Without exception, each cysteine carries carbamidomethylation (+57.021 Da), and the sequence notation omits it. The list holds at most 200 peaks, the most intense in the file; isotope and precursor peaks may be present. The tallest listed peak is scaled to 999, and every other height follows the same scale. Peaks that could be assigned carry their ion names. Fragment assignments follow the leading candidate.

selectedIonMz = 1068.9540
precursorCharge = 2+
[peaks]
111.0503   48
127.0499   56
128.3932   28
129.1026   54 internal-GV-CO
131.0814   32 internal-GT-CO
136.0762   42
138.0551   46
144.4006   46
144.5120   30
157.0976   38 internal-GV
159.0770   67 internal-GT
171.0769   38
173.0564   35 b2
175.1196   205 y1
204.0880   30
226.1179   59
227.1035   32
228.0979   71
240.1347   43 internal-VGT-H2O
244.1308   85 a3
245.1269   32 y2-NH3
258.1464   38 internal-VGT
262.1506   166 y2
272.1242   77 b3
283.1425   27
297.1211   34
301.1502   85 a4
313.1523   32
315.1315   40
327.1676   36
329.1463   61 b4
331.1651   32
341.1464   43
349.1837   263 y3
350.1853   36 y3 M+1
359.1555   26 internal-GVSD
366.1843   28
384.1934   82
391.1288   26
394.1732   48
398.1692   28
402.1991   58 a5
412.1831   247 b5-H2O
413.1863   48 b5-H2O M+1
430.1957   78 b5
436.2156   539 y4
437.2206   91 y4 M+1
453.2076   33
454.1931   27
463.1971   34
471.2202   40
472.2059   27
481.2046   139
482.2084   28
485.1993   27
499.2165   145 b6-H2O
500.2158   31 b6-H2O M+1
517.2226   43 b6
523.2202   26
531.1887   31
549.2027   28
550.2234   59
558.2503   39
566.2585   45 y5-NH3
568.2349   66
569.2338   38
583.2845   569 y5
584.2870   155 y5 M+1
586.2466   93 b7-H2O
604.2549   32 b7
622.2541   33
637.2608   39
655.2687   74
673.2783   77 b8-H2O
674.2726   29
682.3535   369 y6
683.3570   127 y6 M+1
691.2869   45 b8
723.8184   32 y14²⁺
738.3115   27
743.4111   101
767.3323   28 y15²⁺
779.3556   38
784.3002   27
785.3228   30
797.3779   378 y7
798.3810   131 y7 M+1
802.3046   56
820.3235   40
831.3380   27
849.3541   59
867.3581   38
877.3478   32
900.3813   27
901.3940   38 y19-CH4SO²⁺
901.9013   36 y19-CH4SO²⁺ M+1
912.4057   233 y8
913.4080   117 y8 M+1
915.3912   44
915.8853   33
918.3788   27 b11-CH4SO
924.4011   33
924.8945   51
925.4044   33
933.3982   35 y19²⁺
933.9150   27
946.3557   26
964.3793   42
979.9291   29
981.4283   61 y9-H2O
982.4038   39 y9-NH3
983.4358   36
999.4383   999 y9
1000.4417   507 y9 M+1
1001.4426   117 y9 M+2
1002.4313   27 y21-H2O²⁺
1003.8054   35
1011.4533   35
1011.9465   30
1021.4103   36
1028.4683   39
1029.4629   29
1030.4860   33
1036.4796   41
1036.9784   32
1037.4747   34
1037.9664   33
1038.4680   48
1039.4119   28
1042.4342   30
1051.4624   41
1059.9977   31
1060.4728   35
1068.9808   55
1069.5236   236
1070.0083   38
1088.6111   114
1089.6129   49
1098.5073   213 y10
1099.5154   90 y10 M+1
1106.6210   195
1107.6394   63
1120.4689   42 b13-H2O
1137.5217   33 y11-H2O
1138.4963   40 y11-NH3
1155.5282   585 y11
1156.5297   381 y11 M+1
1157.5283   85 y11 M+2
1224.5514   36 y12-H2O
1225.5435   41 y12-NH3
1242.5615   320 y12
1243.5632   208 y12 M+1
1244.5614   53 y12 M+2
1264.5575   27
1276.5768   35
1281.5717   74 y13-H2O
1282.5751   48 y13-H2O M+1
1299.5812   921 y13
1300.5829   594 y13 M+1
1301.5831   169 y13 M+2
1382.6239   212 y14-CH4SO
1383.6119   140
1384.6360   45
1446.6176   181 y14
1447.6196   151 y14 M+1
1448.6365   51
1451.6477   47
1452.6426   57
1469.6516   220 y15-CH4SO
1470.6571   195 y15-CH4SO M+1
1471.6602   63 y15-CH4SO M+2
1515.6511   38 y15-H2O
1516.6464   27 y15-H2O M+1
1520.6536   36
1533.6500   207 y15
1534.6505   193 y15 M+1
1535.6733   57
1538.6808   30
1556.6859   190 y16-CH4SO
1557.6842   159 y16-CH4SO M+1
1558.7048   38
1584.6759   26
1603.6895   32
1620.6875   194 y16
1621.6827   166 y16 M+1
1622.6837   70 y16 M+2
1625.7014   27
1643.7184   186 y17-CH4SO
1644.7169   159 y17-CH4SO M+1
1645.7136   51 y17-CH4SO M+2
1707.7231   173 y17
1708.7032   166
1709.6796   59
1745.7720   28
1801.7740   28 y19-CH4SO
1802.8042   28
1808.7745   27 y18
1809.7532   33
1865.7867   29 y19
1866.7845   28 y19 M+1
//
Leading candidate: N(deam)GVGTSSSM(ox)GSGVSDDVFSSSR
Confidence in the match: 99%
Competing matches: none in contention
Backbone bonds with an ion: 20 of 21
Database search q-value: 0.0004
Protein match: Desmoplakin (DSP, P15924)
Observed mass: 2135.893 Da
Order taken from the database: N1-G2

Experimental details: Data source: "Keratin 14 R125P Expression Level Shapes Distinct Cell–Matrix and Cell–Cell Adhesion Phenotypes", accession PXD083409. Sample origin: Homo sapiens. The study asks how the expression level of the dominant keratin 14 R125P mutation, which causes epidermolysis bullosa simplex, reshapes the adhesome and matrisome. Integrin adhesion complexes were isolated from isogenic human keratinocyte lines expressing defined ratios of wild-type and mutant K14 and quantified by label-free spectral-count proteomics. The sample: material: integrin adhesion complexes from keratinocytes; time: 72 h culture; extract: DTBP-crosslinked integrin adhesion complex isolation, in-gel trypsin digestion. Digested with trypsin. MS instrument: Q Exactive HF.